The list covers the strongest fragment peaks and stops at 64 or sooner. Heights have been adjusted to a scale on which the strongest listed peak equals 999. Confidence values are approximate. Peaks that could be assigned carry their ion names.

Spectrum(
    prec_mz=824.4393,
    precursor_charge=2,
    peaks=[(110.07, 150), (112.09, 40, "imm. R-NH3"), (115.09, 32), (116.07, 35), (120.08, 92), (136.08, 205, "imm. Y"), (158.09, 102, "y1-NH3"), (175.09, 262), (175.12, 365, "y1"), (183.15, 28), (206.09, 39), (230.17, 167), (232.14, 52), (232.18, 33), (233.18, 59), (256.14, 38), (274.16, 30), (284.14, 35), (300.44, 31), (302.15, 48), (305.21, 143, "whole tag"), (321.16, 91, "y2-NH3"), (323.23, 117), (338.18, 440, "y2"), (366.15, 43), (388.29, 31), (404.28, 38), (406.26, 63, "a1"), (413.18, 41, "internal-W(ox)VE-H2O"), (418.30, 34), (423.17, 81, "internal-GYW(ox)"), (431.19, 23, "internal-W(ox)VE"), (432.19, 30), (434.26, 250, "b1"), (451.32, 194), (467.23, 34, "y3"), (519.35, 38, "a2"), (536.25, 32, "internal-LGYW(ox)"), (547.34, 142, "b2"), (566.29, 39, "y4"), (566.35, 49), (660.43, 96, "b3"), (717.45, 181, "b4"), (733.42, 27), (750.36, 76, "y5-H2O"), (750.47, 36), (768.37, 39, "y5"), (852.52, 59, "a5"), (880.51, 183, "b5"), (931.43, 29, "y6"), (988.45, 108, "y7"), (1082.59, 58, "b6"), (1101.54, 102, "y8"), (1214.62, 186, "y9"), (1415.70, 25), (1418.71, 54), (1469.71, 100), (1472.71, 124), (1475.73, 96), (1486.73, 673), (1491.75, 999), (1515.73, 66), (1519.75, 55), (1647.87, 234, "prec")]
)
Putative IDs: {"(tmtpro)-EILGYW(ox)VEYR": "highly likely, 90%"}
Molecular formula: C72[13C]7H115N15[15N]2O21 | Monoisotopic mass: 1646.8629 Da | Precursor error: +0.7 ppm | Share of listed intensity explained: 47% | Cleavages seen: 9 of 9 | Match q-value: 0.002 | From protein: Titin (TTN, Q8WZ42) | Species: Homo sapiens | Observed mass: 1646.864 Da | Residues whose order the peaks leave open: none

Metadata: The sample is from Homo sapiens. The digest was prepared with trypsin. Source instrument: Q Exactive HF-X. The peak lists were processed by MaxQuant, which moves fragments of known charge to their 1+ m/z.